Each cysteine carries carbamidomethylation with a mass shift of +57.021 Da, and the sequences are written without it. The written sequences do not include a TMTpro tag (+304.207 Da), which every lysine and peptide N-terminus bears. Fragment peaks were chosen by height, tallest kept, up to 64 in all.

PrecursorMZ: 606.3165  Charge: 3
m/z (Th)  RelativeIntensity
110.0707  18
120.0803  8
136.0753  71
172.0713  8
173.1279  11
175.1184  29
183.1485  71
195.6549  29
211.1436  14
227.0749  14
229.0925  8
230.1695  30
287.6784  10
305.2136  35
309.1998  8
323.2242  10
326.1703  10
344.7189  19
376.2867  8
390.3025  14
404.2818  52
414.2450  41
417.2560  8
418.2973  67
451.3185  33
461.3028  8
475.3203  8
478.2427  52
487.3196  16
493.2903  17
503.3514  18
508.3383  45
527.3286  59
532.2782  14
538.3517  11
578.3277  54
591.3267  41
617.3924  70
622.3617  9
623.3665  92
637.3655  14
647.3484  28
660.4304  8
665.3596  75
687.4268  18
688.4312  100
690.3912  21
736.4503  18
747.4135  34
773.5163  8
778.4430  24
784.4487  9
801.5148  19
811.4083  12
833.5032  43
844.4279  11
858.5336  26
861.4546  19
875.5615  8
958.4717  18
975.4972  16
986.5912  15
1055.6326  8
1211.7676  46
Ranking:
* ICSLNNGYLGM(ox)VR, probability 99%
Modifications: oxidation on M11; Theoretical neutral mass: 1815.9296 Da; Error: -1.1 ppm; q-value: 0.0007; Residues the ladder does not order: G7-Y8, G10-V12
Peaks accounted for:
- 665.3596: b_3
- 136.0753: immonium Y
- 418.2973: b_1
- 527.3286: y_5-CH4SO
- 578.3277: b_2
- 478.2427: y_4
- 591.3267: y_5
- 414.2450: y_4-CH4SO
- 305.2136: whole tag
- 747.4135: y_7-CH4SO
- 175.1184: y_1
- 647.3484: b_3-H2O
- 778.4430: b_4
- 690.3912: y_6-CH4SO
- 861.4546: y_8-CH4SO
- 975.4972: y_9-CH4SO
- 637.3655: a_3
- 390.3025: a_1
- 811.4083: y_7

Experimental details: The enzyme used for digestion was trypsin. The mass spectrometer used for acquisition was Orbitrap Exploris 480. These are deconvoluted peaks, so an ion of higher charge, the precursor included, can appear at its 1+ m/z.